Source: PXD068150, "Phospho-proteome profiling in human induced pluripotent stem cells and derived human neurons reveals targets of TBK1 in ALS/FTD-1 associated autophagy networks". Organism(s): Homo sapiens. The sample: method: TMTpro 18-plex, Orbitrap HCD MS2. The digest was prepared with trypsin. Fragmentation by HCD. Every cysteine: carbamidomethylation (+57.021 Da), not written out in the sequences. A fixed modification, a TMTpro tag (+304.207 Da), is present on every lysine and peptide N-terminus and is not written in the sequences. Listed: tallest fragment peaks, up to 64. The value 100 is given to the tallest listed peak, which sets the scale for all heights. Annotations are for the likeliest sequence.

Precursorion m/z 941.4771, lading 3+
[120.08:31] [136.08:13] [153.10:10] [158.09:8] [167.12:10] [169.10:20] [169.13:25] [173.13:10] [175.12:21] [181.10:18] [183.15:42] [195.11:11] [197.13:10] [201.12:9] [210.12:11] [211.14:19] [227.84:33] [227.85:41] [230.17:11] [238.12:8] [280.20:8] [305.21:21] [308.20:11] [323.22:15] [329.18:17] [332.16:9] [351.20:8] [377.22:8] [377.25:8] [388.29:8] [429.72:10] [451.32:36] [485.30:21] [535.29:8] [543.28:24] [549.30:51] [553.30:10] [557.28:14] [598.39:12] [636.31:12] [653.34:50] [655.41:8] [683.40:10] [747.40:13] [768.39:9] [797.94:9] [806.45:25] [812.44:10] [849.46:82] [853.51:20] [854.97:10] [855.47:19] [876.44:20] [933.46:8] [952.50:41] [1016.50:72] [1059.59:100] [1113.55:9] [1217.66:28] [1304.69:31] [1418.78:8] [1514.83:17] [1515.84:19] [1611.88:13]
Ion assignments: 120.08 Imm-F | 136.08 Imm-Y | 158.09 y1-NH3 | 167.12 internal PP-CO | 169.10 internal PA | 169.13 internal PV-CO | 173.13 internal LS-CO | 175.12 y1 | 183.15 internal PL-CO | 195.11 internal PP | 197.13 internal PV | 201.12 internal LS | 211.14 internal PL | 305.21 whole tag | 308.20 internal PPL | 332.16 internal PAY | 485.30 b2-CH4SO | 549.30 b2 | 553.30 internal PPLSGT | 636.31 y5-NH3 | 653.34 y5 | 683.40 b4-CH4SO | 747.40 b4 | 806.45 y15++ | 812.44 b5-CH4SO | 849.46 y7 | 854.97 y16++ | 855.47 y16++ 13C | 876.44 b5 | 933.46 b6 | 1016.50 b7-H3PO4 | 1059.59 y9 | 1113.55 b8-H3PO4 | 1217.66 y11 | 1304.69 y12 | 1514.83 y14 | 1515.84 y14 13C | 1611.88 y15
Likeliest peptide: PM[Oxidation]PTEGT[Phospho]PPPLSGTPIPVPAYFR
Estimated probability: 0.99
Theoretical neutral mass: 2821.4086 Da
Error: +0.3 ppm
Intensity explained: 69%
Backbone bonds with an ion: 13 of 22
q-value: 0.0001
Source protein: Membrane-associated tyrosine- and threonine-specific cdc2-inhibitory kinase (PKMYT1, Q99640)